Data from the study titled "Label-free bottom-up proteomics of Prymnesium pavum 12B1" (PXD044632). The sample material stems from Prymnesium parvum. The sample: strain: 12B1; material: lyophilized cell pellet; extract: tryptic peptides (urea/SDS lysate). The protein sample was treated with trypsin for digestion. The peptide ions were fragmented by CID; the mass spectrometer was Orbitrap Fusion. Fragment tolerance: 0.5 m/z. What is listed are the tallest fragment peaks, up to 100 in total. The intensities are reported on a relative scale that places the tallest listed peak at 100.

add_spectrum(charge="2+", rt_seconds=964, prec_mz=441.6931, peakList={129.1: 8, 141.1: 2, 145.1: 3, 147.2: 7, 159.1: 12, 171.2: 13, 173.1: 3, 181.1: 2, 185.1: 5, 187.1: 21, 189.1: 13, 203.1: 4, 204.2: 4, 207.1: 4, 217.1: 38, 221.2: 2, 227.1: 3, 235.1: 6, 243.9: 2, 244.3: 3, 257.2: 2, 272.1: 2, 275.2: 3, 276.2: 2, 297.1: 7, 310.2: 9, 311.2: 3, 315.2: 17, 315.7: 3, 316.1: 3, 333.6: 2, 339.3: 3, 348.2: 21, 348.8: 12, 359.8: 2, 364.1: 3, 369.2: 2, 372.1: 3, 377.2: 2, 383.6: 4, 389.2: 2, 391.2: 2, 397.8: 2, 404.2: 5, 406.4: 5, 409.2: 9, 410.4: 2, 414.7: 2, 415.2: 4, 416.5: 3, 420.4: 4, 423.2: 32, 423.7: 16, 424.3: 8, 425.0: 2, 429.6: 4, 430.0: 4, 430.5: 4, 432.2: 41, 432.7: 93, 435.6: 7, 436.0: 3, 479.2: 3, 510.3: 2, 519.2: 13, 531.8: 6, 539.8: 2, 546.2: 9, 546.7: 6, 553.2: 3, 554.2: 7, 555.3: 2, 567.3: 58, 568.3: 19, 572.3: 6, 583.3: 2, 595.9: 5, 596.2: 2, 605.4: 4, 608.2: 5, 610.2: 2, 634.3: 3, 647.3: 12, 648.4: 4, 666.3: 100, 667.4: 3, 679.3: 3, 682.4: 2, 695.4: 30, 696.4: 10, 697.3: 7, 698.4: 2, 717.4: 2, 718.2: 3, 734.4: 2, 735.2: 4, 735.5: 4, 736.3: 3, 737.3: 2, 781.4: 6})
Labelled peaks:
147.2 y(1)
275.2 y(2)
404.2 y(3)
519.2 y(4)
666.3 y(5)
781.4 y(6)
217.1 b(2)
364.1 b(3)
479.2 b(4)
608.2 b(5)
718.2 b(6)-18
189.1 a(2)
432.7 precursor-18(2+)
667.4 y(5)+i
Putative peptide: TDFDEQK
Confidence: 99%
Modifications: none
Monoisotopic mass: 881.3767 Da
Mass error: -5.7 ppm
Bonds covered: 6 of 6
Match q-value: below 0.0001
Protein: Ribosomal protein (AB1Y20_022200, A0AB34JFN0)
Protein positions: 215-221
Stretches of unproven order: none